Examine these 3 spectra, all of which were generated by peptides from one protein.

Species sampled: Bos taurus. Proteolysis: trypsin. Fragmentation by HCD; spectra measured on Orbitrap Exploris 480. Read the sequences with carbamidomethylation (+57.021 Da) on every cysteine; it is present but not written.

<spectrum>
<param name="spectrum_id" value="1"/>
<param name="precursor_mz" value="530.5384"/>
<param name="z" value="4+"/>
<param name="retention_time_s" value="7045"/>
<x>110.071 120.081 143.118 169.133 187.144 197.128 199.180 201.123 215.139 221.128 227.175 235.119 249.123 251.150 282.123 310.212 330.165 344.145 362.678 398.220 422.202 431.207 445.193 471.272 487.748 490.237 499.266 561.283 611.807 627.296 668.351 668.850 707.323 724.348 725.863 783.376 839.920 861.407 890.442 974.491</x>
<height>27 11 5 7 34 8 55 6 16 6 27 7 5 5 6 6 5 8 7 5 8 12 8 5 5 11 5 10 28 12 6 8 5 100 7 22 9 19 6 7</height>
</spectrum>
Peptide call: IILTLDDITFLHPHGGNSR - very strong
Peak assignments: y5+ (490.237); y6+ +H (627.296); y7+ +P (724.348); y7++ (362.678); y8+ +H (861.407); y8++ (431.207); y9+ +L (974.491); y9++ (487.748); y10++ +F (561.283); y11++ +T (611.807); y12++ +I (668.351); y13++ +D (725.863); y14++ +D (783.376); y15++ +L (839.920); y16++ +T (890.442); b2+ +II (227.175); y7-NH3+ (707.323); y8-H2O++ (422.202); a2+ (199.180); internal LT-CO (187.144); internal LT-H2O (197.128); internal LT (215.139); internal TF-CO (221.128); internal HP (235.119); internal TF (249.123); internal LH (251.150); internal TLD (330.165); internal LDD (344.145); internal FLH (398.220); internal TLDD (445.193); internal TFLH (499.266); immonium H (110.071); immonium F (120.081); y12++ M+1 (668.850)

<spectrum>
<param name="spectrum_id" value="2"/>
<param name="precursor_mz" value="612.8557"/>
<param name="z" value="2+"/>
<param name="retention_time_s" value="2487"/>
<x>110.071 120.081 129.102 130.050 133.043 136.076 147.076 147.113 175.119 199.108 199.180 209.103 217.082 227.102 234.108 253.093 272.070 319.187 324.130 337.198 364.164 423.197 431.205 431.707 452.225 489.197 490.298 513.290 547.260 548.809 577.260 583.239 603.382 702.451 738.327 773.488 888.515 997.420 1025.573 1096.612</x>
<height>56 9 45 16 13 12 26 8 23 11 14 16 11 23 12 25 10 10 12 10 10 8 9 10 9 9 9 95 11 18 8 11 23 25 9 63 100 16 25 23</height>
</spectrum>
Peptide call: KAHDAVLTLTR - very strong
Peak assignments: y1+ +R (175.119); y4+ +TLT (490.298); y5+ +L (603.382); y6+ +V (702.451); y7+ +A (773.488); y8+ +D (888.515); y9+ +H (1025.573); y9++ (513.290); y10+ +A (1096.612); y10++ (548.809); b3+ +KAH (337.198); b4+ +D (452.225); b3-H2O+ (319.187); internal AH (209.103); internal HD (253.093); internal AHD (324.130); internal HDAV (423.197); immonium H (110.071)

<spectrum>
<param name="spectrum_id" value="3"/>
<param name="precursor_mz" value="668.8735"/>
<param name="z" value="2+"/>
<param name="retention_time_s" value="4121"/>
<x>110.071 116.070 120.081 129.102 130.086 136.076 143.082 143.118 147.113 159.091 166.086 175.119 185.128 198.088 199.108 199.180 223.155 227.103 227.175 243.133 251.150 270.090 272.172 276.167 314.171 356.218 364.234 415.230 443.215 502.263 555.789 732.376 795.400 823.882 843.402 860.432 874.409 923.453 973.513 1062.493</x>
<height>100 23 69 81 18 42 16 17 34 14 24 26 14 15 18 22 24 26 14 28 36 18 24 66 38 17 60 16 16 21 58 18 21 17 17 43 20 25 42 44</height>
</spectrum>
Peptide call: LLHIQMVSGPNK - very strong
Peak assignments: y1+ +K (147.113); y4+ +GPN (415.230); y5+ +S (502.263); y7+ +MV (732.376); y8+ +Q (860.432); y9+ +I (973.513); y10++ +H (555.789); b2+ +LL (227.175); b3+ +H (364.234); y1-H2O+ (129.102); y1-NH3+ (130.086); y8-NH3+ (843.402); a2+ (199.180); immonium H (110.071)

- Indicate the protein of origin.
  Retinal guanylyl cyclase 1 (GUCY2D, P55203).

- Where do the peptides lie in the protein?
  KAHDAVLTLTR (308-318), LLHIQMVSGPNK (496-507), IILTLDDITFLHPHGGNSR (508-526).

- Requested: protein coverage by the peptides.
  4%, that is 42 of 1110 residues.